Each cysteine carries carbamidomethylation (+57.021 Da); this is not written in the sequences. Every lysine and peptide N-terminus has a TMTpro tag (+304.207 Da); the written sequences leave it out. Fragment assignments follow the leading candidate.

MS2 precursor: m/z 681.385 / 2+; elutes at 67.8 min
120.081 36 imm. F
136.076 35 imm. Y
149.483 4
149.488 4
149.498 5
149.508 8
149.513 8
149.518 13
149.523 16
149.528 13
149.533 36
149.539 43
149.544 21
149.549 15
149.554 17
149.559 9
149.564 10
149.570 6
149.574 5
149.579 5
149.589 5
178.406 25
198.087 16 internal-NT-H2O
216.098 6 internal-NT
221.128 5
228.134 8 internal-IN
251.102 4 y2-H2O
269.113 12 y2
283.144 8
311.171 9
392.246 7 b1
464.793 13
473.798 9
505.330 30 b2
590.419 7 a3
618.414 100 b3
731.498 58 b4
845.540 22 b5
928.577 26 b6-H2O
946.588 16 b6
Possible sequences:
#1 SLIINTFYS	99%
Modified residues: only the fixed ones
Formula: C58[13C]7H101N11[15N]2O18
Calculated mass: 1360.7563 Da
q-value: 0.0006
Peptide ends: one end was not made by the enzyme
Stretches of unproven order: Y8-S9

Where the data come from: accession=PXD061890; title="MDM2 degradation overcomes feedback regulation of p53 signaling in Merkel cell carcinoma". This sample is of Homo sapiens origin. Proteins were cut into peptides with trypsin. How were the spectra acquired? On Orbitrap Fusion Lumos, using HCD.